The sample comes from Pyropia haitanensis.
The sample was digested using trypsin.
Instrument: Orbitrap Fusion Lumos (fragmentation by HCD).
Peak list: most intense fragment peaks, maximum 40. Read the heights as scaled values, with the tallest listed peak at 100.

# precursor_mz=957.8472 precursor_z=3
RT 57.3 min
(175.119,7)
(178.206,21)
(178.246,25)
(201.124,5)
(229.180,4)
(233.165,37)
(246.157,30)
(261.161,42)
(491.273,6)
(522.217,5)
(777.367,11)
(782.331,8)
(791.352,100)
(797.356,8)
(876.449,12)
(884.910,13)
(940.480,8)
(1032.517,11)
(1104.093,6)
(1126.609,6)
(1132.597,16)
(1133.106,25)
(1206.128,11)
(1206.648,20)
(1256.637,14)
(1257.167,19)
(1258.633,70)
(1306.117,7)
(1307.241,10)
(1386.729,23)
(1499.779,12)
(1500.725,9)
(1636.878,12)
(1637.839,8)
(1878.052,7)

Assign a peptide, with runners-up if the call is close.
LFVTFGSEILQHLKPEGVVSTEVDAR
Posterior probability: 0.99

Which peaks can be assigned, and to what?
175.119 y1, 201.124 VT internal, 233.165 a2, 246.157 y2, 261.161 b2, 777.367 y7, 876.449 y8, 1032.517 y10, 1104.093 y20++, 1132.597 y21++, 1133.106 b21-H2O++, 1206.128 y22++, 1206.648 b22++, 1256.637 y23++, 1258.633 y12, 1386.729 y13, 1499.779 y14, 1636.878 y15